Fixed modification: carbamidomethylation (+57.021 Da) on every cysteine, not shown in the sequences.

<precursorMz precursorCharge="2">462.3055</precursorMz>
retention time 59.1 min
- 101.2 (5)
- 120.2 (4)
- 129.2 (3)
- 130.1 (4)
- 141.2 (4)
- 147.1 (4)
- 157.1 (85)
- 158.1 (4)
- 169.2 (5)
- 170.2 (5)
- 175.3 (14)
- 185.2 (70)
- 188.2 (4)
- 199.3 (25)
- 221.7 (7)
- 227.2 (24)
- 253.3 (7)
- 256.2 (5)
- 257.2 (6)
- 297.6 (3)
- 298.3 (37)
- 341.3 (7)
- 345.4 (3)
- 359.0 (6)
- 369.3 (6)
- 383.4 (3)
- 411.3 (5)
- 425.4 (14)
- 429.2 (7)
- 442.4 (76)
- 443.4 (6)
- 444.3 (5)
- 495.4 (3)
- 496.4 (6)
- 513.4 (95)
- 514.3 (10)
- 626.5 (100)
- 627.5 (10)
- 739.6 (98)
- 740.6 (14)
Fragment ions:
a2 or y1-H2O	157.1
y1	175.3
b2	185.2
y4²⁺	221.7
b3	298.3
y3	345.4
a4	383.4
b4	411.3
y4-NH3	425.4
y4	442.4
y4 M+1	443.4
y5-NH3	496.4
y5	513.4
y5 M+1	514.3
y6	626.5
y6 M+1	627.5
y7	739.6
y7 M+1	740.6
Candidate: AILLAPAVR (99%)
Elemental formula: C43H78N12O10; Precursor mass error: +0.1 ppm; Matched intensity: 82%; Bond coverage: 6 of 8; Protein match: UvrABC system protein A (uvrA, Q46577); Organism: Deinococcus radiodurans; Order not shown by the fragments: A1-I2, A7-V8

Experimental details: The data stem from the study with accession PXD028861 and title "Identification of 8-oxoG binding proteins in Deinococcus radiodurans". The sample comes from Deinococcus radiodurans R1 = ATCC 13939 = DSM 20539. Lysates were pulled down with biotinylated 8-oxoG or unmodified 24-mer RNA on streptavidin beads and eluted with high salt. The eluate was run briefly into SDS-PAGE and digested with trypsin in-gel. LC-MS/MS on Orbitrap, with Sequest HT spectral counting. Sample details: strain: R1 (ATCC 13939); material: whole-cell lysate; genotype: wild type; treatment: 8-oxoG-modified RNA bait; medium: TGY; time: harvested at OD600 0.8; extract: RNA affinity pull-down eluate. The protein sample was treated with trypsin for digestion. Ions fragmented via HCD. Fragment masses are of low resolution, good to about 0.5 m/z.